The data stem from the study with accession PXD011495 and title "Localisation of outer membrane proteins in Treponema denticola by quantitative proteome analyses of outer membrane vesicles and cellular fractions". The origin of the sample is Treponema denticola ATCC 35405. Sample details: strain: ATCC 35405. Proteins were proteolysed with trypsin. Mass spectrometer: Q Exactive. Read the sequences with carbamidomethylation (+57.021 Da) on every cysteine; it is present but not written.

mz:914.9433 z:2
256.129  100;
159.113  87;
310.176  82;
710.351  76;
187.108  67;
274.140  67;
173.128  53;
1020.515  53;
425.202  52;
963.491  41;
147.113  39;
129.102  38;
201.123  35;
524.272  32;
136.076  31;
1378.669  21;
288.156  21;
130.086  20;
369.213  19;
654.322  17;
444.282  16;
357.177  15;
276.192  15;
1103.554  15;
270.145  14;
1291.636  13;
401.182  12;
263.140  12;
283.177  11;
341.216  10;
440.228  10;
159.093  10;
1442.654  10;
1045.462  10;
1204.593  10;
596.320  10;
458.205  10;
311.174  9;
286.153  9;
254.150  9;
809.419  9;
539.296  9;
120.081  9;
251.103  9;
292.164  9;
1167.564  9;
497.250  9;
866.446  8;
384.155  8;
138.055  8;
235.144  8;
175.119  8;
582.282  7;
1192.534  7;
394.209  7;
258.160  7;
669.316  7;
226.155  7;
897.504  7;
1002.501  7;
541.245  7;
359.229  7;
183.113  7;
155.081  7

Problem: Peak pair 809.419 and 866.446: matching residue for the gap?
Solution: The observed gap, 57.027, agrees with the residue mass of glycine (G), 57.021.

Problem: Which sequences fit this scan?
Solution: SVSISSTM[+15.9949]GPGVWVDYK
Match probability: 99%

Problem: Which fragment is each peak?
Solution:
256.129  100 b_3-H2O;
159.113  87 a_2;
310.176  82 y_2;
710.351  76 y_5;
187.108  67 b_2;
274.140  67 b_3;
173.128  53 int SI-CO;
1020.515  53 y_9;
425.202  52 y_3;
963.491  41 y_8;
147.113  39 y_1;
129.102  38 y_1-H2O;
201.123  35 int SI;
524.272  32 y_4;
136.076  31 immonium Y;
1378.669  21 y_13-CH4SO;
288.156  21 int SIS;
130.086  20 y_1-NH3;
369.213  19 b_4-H2O;
654.322  17 int PGVWVD;
444.282  16 ?;
357.177  15 ?;
276.192  15 ?;
1103.554  15 y_10-CH4SO;
270.145  14 int SIS-H2O;
1291.636  13 y_12-CH4SO;
401.182  12 int WVD;
263.140  12 ?;
283.177  11 ?;
341.216  10 ?;
440.228  10 int PGVW;
159.093  10 immonium W;
1442.654  10 y_13;
1045.462  10 ?;
1204.593  10 y_11-CH4SO;
596.320  10 ?;
458.205  10 ?;
311.174  9 int GPGV;
286.153  9 int VW;
254.150  9 int PGV;
809.419  9 y_6;
539.296  9 int PGVWV;
120.081  9 ?;
251.103  9 ?;
292.164  9 y_2-H2O;
1167.564  9 ?;
497.250  9 ?;
866.446  8 y_7;
384.155  8 ?;
138.055  8 ?;
235.144  8 ?;
175.119  8 ?;
582.282  7 ?;
1192.534  7 ?;
394.209  7 ?;
258.160  7 int VW-CO;
669.316  7 y_12-H2O++;
226.155  7 ?;
897.504  7 ?;
1002.501  7 y_9-H2O;
541.245  7 ?;
359.229  7 ?;
183.113  7 int SI-H2O;
155.081  7 int GP

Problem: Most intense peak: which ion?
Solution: That peak, m/z 256.129, is b_3-H2O: the first 3 residues (SVS), charge 1+ after loss of water.

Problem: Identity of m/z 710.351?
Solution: m/z 710.351 is y_5: the last 5 residues (WVDYK), charge 1+.

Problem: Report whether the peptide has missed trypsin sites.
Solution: None were missed.

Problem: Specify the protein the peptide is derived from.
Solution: Large ribosomal subunit protein uL1 (rplA, Q73JJ4), residues 207 to 223.